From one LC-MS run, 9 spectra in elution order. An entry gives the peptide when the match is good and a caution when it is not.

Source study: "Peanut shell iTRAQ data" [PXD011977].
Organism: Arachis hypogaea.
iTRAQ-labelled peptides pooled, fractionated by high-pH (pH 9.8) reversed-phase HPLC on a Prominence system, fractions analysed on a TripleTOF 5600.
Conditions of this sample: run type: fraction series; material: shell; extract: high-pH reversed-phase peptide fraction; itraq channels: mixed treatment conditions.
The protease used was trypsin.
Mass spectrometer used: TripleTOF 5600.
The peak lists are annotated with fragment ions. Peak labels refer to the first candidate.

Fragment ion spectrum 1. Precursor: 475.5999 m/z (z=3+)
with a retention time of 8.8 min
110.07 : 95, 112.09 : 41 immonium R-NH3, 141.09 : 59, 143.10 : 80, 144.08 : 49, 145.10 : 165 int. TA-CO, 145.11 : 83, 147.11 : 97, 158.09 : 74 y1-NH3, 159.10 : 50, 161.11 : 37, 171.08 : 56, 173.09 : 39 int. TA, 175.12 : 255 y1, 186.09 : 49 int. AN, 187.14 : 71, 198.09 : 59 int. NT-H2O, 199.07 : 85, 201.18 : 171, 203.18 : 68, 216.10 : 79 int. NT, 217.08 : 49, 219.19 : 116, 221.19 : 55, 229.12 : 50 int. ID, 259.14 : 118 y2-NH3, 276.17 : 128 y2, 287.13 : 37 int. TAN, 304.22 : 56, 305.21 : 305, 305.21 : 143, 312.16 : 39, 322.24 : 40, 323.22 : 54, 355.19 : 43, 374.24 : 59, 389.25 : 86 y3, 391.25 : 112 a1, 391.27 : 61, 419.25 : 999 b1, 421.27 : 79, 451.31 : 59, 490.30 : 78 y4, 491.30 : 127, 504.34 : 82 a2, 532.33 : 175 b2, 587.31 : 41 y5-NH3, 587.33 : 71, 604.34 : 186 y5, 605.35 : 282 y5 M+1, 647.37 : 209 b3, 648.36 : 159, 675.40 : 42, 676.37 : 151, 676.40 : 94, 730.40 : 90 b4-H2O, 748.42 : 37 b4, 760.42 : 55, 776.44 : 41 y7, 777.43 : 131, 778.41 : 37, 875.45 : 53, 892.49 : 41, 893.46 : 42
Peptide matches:
  (itraq8)-NIDTANTLTR selected as M+2: 99%
Share of listed intensity explained: 53%; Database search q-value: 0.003; Stretches of unproven order: none

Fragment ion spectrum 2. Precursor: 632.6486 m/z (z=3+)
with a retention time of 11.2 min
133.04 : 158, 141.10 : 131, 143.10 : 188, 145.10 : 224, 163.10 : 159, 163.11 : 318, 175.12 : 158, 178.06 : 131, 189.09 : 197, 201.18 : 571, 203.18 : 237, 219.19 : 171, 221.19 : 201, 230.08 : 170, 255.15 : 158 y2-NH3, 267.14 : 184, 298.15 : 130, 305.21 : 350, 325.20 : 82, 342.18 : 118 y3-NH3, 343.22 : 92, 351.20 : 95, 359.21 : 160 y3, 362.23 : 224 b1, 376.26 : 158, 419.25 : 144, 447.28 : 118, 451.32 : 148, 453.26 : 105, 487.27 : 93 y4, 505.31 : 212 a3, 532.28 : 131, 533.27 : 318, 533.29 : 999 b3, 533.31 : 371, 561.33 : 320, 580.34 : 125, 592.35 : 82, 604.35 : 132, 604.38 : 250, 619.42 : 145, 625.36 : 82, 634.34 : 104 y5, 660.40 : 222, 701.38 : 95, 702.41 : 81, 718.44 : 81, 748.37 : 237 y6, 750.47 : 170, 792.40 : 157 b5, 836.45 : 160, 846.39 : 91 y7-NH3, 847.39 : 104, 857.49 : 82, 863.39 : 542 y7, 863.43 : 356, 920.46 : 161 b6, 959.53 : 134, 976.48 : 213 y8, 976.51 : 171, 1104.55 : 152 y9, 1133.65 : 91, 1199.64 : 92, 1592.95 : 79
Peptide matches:
  (itraq8)-GGNVC(cam)QIN(deam)NFQSPR: 95%
Mass error: -1.2 ppm; Share of listed intensity explained: 30%; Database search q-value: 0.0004; Stretches of unproven order: G2-N3, V4-C5, S12-R14

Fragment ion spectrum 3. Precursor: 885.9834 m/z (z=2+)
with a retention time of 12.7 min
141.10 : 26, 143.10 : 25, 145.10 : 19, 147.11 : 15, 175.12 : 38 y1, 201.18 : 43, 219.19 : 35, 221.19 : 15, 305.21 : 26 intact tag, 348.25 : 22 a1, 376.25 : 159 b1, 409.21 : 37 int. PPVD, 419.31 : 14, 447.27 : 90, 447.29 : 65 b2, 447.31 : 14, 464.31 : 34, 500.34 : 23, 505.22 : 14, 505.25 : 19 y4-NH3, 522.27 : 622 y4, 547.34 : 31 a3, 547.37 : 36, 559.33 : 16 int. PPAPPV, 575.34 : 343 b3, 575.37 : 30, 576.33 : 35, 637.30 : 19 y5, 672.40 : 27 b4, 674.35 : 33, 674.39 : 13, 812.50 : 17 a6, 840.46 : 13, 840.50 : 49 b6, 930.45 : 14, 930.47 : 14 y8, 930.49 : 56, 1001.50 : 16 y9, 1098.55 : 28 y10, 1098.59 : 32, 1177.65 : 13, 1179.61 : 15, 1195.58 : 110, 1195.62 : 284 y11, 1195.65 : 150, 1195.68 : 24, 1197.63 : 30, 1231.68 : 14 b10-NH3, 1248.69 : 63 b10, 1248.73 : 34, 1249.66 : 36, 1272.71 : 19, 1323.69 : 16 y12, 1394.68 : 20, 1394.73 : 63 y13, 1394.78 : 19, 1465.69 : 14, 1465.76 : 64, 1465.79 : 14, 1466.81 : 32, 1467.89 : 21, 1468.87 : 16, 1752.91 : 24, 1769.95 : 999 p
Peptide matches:
  (itraq8)-AAQPPAPPVDPYSR selected as M+1: 99%
Share of listed intensity explained: 70%; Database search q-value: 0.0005; Stretches of unproven order: P7-V9, P11-S13

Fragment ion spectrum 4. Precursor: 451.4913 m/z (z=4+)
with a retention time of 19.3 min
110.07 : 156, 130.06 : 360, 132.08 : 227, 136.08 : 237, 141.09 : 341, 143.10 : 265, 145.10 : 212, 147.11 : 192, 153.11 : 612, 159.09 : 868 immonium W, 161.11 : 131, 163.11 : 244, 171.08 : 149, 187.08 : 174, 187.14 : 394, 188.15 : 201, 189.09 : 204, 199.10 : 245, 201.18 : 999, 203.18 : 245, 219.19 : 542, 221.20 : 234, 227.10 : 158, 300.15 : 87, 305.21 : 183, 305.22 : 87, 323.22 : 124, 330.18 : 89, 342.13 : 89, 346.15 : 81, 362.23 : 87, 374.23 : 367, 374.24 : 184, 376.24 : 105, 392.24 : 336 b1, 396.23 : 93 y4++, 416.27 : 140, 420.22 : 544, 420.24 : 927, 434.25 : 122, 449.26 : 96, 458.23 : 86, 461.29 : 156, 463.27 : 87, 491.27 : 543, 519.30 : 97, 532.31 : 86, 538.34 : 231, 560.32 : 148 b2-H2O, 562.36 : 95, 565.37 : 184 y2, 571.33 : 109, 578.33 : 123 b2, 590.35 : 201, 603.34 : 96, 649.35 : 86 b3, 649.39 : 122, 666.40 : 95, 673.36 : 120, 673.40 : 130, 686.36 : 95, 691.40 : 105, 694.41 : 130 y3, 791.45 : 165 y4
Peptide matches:
  (itraq8)-SWAN(deam)TFPENK(itraq8): 35%
  (itraq8)-SWANTFPENK(itraq8) selected as M+1: 5%

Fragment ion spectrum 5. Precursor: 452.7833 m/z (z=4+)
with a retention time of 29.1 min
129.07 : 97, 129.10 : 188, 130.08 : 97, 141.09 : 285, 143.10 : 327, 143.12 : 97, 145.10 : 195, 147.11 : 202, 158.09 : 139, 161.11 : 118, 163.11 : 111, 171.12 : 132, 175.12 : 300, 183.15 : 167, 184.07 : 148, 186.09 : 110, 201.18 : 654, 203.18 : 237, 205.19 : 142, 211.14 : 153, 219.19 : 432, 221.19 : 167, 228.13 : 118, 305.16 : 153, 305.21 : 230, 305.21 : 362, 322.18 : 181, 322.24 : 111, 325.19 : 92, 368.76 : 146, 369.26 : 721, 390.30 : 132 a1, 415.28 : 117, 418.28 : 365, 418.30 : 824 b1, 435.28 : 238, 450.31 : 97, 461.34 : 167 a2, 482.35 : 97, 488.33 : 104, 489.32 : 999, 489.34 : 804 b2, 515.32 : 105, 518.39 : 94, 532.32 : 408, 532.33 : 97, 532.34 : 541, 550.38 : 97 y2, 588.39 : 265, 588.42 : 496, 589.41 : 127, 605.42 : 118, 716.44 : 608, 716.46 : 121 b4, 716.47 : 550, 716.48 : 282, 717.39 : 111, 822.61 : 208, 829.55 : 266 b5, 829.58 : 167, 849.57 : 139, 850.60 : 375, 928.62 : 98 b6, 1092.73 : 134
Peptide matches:
  (itraq8)-LAVQLVAGGSGVK(itraq8) selected as M+1: 98%
Share of listed intensity explained: 16%; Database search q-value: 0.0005; Stretches of unproven order: V3-Q4, A7-G11, V12-K13

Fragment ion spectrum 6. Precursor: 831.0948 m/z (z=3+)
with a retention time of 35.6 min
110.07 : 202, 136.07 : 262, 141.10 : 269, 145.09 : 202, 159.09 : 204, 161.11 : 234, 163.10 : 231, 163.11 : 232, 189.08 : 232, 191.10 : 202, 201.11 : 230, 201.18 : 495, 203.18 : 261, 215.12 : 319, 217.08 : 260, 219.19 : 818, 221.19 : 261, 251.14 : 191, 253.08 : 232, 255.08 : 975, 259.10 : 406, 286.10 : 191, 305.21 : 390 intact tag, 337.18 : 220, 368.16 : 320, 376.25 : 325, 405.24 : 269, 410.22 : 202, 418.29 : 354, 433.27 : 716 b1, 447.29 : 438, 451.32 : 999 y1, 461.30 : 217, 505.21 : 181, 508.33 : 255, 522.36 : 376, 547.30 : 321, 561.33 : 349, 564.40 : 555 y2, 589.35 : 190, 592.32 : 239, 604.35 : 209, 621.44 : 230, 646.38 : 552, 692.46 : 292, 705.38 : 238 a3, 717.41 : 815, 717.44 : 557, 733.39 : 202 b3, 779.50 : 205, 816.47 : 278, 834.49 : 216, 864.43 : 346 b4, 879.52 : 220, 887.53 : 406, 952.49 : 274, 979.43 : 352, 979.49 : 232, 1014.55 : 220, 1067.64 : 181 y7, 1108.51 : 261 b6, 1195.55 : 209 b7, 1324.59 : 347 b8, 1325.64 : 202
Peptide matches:
  (itraq8)-QNWMDESEVSTDSILK(itraq8) selected as M+1: 99%
Share of listed intensity explained: 21%; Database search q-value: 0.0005; Stretches of unproven order: N2-W3, D5-E6, S10-I14

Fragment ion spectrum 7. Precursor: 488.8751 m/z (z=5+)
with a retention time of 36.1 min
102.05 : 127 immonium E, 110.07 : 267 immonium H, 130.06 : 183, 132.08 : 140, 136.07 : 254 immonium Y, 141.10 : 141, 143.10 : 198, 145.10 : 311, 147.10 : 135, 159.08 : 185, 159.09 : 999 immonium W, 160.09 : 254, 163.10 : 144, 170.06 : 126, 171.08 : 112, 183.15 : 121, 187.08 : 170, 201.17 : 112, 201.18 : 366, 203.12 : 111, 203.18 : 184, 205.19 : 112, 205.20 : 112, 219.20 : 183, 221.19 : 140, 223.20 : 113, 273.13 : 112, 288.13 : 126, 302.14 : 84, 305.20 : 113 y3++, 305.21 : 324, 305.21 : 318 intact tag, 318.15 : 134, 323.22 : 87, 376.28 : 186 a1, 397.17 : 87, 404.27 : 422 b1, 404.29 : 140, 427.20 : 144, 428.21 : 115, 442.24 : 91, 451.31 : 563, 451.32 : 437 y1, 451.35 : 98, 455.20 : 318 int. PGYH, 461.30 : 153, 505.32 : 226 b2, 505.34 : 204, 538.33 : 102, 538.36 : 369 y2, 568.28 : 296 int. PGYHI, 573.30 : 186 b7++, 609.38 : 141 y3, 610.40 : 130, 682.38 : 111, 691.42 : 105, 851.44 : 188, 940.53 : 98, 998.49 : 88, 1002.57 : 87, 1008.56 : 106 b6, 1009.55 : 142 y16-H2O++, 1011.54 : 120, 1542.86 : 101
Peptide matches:
  (itraq8)-VTWPGYHIITSAAEASK(itraq8) selected as M+1: 40%

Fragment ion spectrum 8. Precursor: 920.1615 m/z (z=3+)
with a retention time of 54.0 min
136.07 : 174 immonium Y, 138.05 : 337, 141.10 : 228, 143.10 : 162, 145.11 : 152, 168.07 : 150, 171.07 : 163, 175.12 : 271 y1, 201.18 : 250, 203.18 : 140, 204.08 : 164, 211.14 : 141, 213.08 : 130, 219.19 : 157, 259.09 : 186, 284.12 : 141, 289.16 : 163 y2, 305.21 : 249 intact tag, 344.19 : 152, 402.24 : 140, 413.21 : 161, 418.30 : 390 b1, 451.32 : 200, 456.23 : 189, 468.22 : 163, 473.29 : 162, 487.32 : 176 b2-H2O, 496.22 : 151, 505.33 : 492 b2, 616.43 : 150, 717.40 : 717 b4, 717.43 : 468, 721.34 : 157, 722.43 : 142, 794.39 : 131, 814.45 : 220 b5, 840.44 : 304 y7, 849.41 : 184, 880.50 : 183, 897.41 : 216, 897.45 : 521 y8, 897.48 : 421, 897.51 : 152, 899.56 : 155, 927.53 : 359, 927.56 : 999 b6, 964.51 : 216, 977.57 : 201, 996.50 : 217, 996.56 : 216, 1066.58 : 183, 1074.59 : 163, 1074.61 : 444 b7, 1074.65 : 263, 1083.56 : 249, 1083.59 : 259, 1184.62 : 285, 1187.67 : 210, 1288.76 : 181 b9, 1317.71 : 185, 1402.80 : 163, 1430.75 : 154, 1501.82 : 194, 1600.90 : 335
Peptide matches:
  (itraq8)-ISPDPIFLTAEATSLGGFYAINR selected as M+1: 99%
Share of listed intensity explained: 35%; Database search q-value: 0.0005; Stretches of unproven order: P3-D4, L8-T9, A10-L15, G17-I21

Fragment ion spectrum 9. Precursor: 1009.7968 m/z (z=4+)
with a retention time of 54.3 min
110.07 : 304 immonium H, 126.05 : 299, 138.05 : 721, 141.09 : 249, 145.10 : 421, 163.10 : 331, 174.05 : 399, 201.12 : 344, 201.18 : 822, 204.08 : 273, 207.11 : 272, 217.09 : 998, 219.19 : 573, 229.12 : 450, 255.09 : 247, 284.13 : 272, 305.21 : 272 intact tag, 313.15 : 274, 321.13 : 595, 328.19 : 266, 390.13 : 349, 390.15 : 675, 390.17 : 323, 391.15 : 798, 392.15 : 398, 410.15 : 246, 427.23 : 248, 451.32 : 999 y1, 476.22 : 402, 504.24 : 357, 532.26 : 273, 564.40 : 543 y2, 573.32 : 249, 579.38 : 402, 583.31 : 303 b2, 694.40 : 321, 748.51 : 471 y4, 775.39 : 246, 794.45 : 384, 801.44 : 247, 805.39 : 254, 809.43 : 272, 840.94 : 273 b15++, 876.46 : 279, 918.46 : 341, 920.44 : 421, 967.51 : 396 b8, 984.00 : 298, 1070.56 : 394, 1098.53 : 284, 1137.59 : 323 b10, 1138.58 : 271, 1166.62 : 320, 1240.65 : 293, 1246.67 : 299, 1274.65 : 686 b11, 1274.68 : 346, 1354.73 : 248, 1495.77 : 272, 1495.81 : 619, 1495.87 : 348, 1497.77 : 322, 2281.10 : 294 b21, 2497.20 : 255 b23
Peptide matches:
  (itraq8)-MFAGAGGALGHPPPDSPTLDSSEQVYISSLALLK(itraq8) selected as M+1: 80%